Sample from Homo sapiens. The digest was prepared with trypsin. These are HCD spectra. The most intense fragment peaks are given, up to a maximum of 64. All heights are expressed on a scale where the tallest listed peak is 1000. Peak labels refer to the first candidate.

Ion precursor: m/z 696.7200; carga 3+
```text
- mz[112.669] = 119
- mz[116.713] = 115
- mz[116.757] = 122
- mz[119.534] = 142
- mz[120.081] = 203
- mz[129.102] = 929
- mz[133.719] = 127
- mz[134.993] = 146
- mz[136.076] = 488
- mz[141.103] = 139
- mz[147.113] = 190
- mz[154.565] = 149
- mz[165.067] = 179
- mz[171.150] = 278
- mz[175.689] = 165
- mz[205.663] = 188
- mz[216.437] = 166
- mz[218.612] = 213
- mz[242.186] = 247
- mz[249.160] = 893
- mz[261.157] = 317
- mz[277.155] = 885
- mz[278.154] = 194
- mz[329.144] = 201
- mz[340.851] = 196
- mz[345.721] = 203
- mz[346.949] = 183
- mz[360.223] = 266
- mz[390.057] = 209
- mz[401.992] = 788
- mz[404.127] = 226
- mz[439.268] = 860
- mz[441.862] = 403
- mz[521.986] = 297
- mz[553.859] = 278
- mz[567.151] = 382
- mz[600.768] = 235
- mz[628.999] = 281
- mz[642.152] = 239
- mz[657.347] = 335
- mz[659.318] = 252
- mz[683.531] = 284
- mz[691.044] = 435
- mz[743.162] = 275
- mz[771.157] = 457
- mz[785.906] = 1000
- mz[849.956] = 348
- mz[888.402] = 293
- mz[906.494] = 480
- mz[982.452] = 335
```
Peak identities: 120.081 [imm. F]; 129.102 [y1-H2O]; 136.076 [imm. Y]; 147.113 [y1]; 249.160 [a2]; 261.157 [y2]; 277.155 [b2]; 329.144 [int. DVN]; 360.223 [y3]; 553.859 [b9++]; 691.044 [precursor-NH3+++]; 785.906 [y13++]; 849.956 [y14++]; 906.494 [y15++]; 982.452 [y8]
Match: YLIKFLSKLSEYQDVNK, 90%
Modifications: none
Elemental formula: C98H154N22O28
Precursor mass error: +3.8 ppm
Explained intensity: 44%
Bond coverage: 7 of 16